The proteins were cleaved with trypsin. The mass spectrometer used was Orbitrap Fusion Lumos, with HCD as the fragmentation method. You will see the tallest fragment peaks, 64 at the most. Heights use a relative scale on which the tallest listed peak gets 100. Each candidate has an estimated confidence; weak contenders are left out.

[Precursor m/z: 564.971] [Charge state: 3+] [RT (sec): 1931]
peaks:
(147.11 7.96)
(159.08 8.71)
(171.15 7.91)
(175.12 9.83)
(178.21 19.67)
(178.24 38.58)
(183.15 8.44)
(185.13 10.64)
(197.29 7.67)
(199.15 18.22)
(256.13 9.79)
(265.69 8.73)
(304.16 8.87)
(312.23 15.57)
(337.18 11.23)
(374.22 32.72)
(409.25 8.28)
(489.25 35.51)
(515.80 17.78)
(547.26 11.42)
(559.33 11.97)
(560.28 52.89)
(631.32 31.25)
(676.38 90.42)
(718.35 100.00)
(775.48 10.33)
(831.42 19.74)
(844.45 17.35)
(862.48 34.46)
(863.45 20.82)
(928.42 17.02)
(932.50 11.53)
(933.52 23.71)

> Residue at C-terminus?
Residue: arginine (R).

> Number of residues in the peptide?
17 residues.

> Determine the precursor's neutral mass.
A neutral mass of 1691.891 Da follows from (m/z − 1.00728) × 3.

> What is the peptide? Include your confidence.
MKSVITTTISAADAAGR
Estimated probability: 99%

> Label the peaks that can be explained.
718.35 y8, 560.28 y6, 489.25 y5, 862.48 b8, 374.22 y4, 631.32 y7, 559.33 b5, 932.50 y10, 175.12 y1

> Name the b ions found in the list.
b5 and b8.

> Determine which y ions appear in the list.
y1, y4, y5, y6, y7, y8 and y10.

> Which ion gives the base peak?
The peak at m/z 718.35 belongs to y8, i.e. the last 8 residues (SAADAAGR), charge 1+.